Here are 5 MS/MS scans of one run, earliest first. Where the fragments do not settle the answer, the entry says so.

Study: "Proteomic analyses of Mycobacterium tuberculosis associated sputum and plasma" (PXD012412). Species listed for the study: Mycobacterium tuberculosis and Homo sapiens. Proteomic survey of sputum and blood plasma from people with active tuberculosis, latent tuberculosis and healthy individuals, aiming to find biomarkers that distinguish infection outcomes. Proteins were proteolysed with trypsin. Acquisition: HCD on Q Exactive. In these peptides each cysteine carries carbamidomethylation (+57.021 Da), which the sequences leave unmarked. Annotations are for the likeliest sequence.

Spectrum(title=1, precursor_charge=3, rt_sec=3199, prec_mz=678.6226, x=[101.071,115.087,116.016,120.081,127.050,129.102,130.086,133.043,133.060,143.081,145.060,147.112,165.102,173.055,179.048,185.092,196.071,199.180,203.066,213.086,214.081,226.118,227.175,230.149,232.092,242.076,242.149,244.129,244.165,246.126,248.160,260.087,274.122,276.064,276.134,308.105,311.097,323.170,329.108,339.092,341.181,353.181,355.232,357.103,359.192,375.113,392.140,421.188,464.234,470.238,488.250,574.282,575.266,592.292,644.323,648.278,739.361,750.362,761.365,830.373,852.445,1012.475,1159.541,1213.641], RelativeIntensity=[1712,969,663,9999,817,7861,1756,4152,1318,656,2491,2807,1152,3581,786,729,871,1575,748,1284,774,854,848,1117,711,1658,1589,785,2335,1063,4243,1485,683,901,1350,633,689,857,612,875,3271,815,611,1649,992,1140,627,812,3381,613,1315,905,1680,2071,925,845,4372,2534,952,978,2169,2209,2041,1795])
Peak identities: Imm-Q 101.071, Imm-F 120.081, y1-H2O+ 129.102, y1-NH3+ 130.086, Imm-C(cam) 133.043, a2+ 145.060, y1+ 147.112, b2+ 173.055, int. PD-CO 185.092, int. SD 203.066, int. PD 213.086, y2-H2O+ 230.149, a3+ 232.092, b3-H2O+ 242.076, int. DK 244.129, int. CL-CO 246.126, y2+ 248.160, b3+ 260.087, int. CL 274.122, int. DC 276.064, int. FQ 276.134, int. FC 308.105, int. PDK 341.181, b4-H2O+ 357.103, y3-H2O+ 359.192, b4+ 375.113, int. FCL 421.188, y4+ 464.234, int. PDKF 488.250, y5-H2O+ 574.282, y5-NH3+ 575.266, y5+ 592.292, y10++ 644.323, int. PDKFC 648.278, y6+ 739.361, y12++ 750.362, int. PDKFCL 761.365, y13++ 830.373, y7+ 852.445, y8+ 1012.475, y9+ 1159.541
Candidate: N(deam)GSDCPDKFCLFQSETK (prob. 98%)
Precursor mass error: -2.3 ppm | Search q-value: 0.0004 | From protein: Lactotransferrin (LTF, P02788) | Taxon: Homo sapiens | Order not shown by the fragments: N1-G2, P6-D7, S14-E15

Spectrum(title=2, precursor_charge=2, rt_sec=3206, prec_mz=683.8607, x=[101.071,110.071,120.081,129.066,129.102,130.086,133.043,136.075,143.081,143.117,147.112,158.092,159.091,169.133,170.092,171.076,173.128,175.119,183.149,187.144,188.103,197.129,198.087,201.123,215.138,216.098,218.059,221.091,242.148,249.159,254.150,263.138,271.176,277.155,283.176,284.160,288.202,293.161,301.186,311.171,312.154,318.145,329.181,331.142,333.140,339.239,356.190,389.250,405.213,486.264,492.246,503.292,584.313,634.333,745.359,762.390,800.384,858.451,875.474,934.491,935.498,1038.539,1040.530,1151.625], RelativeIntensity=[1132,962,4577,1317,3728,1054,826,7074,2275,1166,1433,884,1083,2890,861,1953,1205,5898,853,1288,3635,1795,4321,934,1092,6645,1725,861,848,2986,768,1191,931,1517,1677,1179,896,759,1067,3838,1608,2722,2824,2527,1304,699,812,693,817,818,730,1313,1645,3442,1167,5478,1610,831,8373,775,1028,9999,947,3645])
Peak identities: -
Candidate: not identified

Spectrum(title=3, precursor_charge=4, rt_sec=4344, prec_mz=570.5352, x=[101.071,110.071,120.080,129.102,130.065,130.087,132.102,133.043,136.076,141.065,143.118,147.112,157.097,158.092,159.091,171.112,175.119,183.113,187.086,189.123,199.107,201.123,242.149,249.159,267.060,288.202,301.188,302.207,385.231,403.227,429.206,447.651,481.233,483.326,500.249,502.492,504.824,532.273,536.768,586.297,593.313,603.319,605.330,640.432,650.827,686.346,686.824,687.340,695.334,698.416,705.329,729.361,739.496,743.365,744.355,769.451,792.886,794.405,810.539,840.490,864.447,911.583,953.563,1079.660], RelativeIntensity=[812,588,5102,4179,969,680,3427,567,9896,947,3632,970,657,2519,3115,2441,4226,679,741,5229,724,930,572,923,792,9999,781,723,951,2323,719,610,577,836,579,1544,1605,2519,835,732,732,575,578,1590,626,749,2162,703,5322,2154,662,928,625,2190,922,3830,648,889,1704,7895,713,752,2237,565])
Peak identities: Imm-Q 101.071, Imm-Y 136.076, a2+ 158.092, y1+ 175.119, y2+ 288.202, y3+ 403.227, y4+ 532.273, b12++ 686.824, y5+ 695.334, b13++ 743.365, y6+ 794.405
Candidate: NADLQVLKPEPELVYEDLR plus a calcium ion in place of two protons (+37.947 Da), site not determined (prob. 40%); else another sequence or form (prob. 60%)

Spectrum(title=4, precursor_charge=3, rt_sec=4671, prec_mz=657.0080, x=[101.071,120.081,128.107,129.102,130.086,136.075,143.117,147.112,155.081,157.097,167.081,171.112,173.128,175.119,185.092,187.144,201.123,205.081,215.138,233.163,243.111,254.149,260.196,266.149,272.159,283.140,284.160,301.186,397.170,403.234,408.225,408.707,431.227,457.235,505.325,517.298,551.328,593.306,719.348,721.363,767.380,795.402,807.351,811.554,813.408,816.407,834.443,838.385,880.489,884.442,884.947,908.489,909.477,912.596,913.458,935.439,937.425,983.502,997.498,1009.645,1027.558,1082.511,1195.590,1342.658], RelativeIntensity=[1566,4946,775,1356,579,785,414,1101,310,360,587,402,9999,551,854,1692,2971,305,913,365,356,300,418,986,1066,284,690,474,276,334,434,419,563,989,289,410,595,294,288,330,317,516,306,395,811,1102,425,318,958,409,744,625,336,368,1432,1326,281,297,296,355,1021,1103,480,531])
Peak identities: -
Candidate: no confident match

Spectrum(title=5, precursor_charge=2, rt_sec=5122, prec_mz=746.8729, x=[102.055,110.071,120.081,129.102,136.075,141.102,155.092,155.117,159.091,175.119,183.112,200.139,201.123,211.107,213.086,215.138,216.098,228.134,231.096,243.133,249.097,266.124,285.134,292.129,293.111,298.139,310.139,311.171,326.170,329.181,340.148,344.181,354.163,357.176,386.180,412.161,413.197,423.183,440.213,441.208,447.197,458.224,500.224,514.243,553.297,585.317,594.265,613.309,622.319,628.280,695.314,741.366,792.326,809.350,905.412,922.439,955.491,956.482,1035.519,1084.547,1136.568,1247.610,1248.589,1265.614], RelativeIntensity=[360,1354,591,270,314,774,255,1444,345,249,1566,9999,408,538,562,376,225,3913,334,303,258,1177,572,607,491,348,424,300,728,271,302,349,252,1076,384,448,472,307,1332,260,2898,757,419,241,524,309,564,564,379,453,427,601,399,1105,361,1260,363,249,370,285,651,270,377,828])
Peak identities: Imm-E 102.055, Imm-H 110.071, Imm-F 120.081, Imm-Y 136.075, a2+ 200.139, b2-NH3+ 211.107, int. ET-H2O 213.086, int. TI 215.138, int. NT 216.098, b2+ 228.134, int. ET 231.096, int. IE 243.133, int. HQ 266.124, int. FH 285.134, y2-H2O+ 292.129, y2-NH3+ 293.111, y2+ 310.139, int. IET-H2O 326.170, a3+ 329.181, b3-NH3+ 340.148, int. IET 344.181, b3+ 357.176, int. TFH 386.180, b4-H2O+ 440.213, y3+ 447.197, b4+ 458.224, int. NTFH 500.224, int. TFHQ 514.243, b5-H2O+ 553.297, y4+ 594.265, y5+ 695.314, y6-NH3+ 792.326, y6+ 809.350, y7-NH3+ 905.412, y7+ 922.439, y8+ 1035.519, y9+ 1136.568, y10-H2O+ 1247.610, y10-NH3+ 1248.589, y10+ 1265.614
Candidate: NIETIINTFHQY (prob. 99%)
Precursor mass error: -3.0 ppm | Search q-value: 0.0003 | From protein: Protein S100-A9 (S100A9, P06702) | Taxon: Homo sapiens | Order not shown by the fragments: N1-I2, Q11-Y12